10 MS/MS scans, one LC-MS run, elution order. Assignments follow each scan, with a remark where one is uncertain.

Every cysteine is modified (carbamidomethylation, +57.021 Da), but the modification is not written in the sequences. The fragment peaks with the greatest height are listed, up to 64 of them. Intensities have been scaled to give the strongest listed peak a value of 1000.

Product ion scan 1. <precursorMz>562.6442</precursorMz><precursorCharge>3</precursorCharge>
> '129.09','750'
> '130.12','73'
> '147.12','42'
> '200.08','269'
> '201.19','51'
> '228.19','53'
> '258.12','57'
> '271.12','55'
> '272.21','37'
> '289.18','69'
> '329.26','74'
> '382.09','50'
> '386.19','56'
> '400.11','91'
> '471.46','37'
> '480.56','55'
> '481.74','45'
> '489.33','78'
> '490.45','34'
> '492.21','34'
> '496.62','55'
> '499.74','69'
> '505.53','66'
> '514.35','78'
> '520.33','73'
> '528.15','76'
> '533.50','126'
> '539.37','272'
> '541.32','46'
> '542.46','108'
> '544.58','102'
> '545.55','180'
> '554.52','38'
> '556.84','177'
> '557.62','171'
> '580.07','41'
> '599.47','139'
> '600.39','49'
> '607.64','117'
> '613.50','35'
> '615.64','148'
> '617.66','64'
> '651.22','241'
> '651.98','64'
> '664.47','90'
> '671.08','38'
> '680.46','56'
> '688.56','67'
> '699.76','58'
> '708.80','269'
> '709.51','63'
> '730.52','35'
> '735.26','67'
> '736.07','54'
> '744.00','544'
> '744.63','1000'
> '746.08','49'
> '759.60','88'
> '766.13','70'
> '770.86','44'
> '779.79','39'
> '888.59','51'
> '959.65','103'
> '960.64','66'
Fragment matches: none
Putative peptide: no reliable match

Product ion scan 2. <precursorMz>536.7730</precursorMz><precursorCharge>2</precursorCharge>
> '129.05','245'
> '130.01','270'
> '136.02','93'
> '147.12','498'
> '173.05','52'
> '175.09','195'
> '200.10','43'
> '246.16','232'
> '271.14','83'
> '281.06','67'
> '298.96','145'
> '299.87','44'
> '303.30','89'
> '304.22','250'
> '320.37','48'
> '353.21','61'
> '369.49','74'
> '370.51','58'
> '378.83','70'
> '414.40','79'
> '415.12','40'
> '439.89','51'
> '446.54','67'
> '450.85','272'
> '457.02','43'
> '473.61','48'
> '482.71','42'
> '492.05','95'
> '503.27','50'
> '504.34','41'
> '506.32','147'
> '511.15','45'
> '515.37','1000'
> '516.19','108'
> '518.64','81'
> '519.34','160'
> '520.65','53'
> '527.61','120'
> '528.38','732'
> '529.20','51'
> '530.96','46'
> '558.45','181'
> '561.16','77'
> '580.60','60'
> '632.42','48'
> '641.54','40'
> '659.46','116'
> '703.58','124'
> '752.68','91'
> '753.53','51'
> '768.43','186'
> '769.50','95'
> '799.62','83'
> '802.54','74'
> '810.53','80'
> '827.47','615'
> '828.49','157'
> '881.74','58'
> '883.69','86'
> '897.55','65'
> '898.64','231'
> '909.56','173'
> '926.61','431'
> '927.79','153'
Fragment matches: none
Putative peptide: no reliable match

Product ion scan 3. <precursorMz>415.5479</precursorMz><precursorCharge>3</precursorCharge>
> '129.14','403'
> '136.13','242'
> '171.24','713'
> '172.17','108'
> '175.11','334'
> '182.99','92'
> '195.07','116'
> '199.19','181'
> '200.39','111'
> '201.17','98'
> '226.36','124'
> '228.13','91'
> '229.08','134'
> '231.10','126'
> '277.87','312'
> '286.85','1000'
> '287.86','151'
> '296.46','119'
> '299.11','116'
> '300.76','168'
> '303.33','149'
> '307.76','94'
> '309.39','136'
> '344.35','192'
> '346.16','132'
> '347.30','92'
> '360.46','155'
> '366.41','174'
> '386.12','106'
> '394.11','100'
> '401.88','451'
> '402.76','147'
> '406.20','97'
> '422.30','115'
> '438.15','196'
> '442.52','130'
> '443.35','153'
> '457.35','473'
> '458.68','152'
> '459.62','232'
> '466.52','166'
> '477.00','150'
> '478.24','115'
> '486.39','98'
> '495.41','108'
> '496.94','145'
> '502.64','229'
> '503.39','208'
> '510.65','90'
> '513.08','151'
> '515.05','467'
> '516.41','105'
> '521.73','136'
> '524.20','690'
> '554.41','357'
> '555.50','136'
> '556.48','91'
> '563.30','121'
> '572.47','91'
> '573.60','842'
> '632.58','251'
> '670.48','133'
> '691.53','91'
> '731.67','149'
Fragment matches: y1 (175.11), y2 (303.33), y4 (572.47), y4++ (286.85), y5++ (344.35), y6++ (401.88), y8++ (524.20), y9++ (573.60), b2 (199.19), b4 (443.35), y4-H2O (554.41), a2 (171.24), y4-H2O iso1 (555.50)
Putative peptide: VVEDDDLRQR (good, 90%)
Backbone bonds with an ion: 7 of 9 | Residues the ladder does not order: E3-D4, L7-R8

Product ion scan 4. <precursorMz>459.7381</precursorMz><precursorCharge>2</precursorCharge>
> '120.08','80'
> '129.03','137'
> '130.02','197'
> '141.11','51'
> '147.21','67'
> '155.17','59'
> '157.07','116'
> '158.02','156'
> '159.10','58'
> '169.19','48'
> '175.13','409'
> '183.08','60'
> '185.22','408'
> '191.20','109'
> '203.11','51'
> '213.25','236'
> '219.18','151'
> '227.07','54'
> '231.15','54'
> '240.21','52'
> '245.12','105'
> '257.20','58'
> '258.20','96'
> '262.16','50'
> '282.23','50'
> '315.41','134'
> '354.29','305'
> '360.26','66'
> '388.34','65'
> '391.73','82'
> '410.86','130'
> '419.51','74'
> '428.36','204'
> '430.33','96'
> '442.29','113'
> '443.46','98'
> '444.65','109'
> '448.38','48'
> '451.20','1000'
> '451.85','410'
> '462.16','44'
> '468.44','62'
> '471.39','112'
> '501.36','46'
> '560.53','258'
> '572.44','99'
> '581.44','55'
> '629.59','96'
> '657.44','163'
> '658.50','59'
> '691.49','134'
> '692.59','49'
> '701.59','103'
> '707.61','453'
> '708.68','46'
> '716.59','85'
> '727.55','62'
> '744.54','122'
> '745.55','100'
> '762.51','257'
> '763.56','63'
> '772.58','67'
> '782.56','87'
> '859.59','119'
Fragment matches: y1 (175.13), y2 (262.16), y3 (448.38), y5 (691.49), y6 (762.51), b4 (471.39), b5 (657.44), b6 (744.54), y3-H2O (430.33), b6-NH3 (727.55), a3 (257.20), precursor-H2O++ (451.20), b5 iso1 (658.50), y5 iso1 (692.59), y6 iso1 (763.56)
Putative peptide: RAGWWSR (fair, 80%)

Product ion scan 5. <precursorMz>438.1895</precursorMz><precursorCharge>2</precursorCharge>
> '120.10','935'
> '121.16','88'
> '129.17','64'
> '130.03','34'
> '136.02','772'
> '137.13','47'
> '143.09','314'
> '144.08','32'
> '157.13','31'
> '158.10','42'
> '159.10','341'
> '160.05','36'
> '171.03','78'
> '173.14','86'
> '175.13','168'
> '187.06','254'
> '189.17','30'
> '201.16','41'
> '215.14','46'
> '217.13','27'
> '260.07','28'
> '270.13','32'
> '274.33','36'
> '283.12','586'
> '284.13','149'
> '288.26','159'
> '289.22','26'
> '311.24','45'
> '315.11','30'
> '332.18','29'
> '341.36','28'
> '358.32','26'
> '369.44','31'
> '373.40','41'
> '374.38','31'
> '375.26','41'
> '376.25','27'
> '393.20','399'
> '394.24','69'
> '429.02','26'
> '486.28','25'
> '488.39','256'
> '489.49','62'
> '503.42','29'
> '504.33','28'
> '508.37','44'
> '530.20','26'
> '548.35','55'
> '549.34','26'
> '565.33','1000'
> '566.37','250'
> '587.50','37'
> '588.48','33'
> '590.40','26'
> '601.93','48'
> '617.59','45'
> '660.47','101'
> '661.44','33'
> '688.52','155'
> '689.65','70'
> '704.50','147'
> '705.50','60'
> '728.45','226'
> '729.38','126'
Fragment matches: y1 (175.13), y3 (393.20), y4 (508.37), y5 (565.33), y6 (728.45), b2 (311.24), y1-H2O (157.13), y1-NH3 (158.10), y2-H2O (288.26), y3-H2O (375.26), a2 or y5++ (283.12), imm(Y) (136.02), y3 iso1 (394.24), y5 iso1 (566.37), y6 iso1 (729.38)
Putative peptide: FYGDSMR (good, 85%)
Backbone bonds with an ion: 5 of 6 | Residues the ladder does not order: S5-M6

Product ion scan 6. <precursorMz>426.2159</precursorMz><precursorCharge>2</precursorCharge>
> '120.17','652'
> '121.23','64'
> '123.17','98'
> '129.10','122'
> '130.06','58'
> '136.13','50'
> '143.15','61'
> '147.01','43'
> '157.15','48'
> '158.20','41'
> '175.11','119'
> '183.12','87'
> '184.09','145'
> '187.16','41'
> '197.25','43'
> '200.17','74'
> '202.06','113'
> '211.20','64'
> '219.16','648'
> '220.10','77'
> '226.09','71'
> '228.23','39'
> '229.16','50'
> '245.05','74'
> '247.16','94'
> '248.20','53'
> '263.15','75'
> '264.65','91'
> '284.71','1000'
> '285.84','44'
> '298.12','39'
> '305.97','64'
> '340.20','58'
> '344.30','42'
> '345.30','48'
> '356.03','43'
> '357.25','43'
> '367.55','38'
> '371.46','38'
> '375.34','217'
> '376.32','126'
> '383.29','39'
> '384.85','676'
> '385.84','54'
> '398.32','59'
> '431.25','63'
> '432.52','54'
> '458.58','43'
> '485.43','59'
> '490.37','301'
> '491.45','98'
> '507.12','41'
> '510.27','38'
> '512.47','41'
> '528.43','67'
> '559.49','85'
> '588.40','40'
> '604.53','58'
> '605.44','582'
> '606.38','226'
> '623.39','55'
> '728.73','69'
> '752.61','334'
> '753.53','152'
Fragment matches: y1 (175.11), y3 (375.34), y4 (490.37), y5 (605.44), y6 (752.61), b2 (247.16), y1-H2O (157.15), y5-NH3 (588.40), b2-H2O (229.16), b3-H2O (344.30), a2 (219.16), imm(F) (120.17), y4 iso1 (491.45), y5 iso1 (606.38), y6 iso1 (753.53)
Putative peptide: VFDDLSR (good, 85%)
Backbone bonds with an ion: 5 of 6 | Residues the ladder does not order: L5-S6

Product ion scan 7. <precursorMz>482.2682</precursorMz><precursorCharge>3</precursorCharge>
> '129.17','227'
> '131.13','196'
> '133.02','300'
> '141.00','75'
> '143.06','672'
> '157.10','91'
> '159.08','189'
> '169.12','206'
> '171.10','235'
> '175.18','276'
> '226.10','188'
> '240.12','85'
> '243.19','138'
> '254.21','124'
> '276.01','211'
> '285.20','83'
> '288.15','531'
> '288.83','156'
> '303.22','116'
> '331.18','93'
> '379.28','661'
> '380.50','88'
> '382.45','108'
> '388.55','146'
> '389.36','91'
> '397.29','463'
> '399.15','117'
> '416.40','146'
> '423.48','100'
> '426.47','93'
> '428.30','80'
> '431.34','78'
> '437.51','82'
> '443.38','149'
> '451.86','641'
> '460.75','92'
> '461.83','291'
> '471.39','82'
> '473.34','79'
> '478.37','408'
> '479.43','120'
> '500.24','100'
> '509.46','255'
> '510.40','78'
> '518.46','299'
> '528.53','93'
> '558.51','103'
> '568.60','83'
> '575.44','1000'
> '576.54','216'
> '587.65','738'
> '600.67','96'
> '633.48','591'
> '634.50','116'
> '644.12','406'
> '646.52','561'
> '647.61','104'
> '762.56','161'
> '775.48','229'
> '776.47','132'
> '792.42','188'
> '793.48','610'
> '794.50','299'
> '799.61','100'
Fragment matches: y1 (175.18), y2 (303.22), y3 (416.40), y6++ (331.18), y9++ (509.46), y11++ (587.65), b4 (428.30), y1-H2O (157.10), y2-H2O (285.20), b2-H2O (254.21)
Putative peptide: DRGVNELSSALKR (tentative, 60%)

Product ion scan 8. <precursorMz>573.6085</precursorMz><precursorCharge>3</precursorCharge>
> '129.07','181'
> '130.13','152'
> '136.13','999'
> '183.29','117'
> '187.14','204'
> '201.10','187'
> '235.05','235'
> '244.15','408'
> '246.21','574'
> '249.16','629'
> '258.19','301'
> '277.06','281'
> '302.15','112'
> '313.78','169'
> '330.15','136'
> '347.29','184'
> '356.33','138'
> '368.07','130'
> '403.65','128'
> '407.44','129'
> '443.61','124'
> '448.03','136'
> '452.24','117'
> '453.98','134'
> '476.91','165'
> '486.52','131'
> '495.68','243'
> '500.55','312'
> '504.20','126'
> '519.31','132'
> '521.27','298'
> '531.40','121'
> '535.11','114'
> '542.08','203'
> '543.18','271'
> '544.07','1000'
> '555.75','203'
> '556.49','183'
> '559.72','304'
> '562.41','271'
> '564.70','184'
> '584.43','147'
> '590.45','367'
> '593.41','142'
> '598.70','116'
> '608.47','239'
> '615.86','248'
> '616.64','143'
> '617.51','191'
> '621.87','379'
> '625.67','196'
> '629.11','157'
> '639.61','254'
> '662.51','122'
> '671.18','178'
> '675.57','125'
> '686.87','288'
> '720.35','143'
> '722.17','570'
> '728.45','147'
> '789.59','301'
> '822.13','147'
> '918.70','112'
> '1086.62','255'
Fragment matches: y2 (246.21), y9++ (495.68), y10 (1086.62), y10++ (544.07), y11++ (593.41), y12++ (621.87), y14++ (722.17), b2 (277.06), b3-H2O (330.15), b14-H2O++ (728.45), a2 (249.16), imm(Y) (136.13)
Putative peptide: LYAEGVPHADYAADAR (speculative, 30%)

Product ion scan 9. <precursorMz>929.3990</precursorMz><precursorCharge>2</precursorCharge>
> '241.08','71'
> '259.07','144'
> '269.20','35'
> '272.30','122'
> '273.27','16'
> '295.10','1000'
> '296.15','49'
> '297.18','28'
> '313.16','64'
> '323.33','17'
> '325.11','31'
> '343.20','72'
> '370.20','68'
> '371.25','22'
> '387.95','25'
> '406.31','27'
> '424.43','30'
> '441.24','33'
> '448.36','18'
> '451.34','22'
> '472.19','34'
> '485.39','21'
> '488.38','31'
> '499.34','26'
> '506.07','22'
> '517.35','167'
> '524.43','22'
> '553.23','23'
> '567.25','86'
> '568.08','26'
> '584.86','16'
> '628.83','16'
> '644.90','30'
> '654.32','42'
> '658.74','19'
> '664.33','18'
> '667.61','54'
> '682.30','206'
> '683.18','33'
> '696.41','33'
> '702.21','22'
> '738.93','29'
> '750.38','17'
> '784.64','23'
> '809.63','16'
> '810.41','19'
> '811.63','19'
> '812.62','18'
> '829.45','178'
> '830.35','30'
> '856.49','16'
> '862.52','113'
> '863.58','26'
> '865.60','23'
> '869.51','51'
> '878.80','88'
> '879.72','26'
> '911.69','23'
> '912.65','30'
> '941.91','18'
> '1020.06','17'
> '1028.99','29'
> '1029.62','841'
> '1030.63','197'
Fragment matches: none
Putative peptide: no reliable match

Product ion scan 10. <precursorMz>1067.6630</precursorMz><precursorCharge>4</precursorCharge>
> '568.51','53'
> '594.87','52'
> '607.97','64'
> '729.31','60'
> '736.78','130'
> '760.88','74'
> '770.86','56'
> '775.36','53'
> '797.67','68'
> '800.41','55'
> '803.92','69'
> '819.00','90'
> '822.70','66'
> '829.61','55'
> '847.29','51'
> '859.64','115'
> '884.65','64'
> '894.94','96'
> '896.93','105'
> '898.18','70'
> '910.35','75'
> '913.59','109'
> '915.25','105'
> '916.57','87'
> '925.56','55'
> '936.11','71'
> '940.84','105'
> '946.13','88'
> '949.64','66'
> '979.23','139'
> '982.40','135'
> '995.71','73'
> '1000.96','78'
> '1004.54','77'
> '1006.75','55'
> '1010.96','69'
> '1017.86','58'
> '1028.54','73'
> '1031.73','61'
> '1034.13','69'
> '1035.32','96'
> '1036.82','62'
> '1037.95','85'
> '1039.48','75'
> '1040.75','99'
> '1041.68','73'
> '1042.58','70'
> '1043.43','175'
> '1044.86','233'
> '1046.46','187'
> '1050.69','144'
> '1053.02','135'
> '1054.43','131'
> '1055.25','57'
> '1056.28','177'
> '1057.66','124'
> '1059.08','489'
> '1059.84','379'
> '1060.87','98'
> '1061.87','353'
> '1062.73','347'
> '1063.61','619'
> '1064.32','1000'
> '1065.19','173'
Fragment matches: none
Putative peptide: no peptide assigned

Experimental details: In terms of species, the sample is from Methylorubrum extorquens PA1. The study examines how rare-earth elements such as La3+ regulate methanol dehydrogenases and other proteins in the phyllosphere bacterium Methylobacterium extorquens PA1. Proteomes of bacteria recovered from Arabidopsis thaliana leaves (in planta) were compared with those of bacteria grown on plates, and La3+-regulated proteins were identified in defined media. Sample details: strain: PA1; material: bacterial cells. The protein sample was treated with trypsin for digestion. These are HCD spectra acquired on Orbitrap Fusion. Fragments were measured at unit resolution, so match them within 0.5 m/z.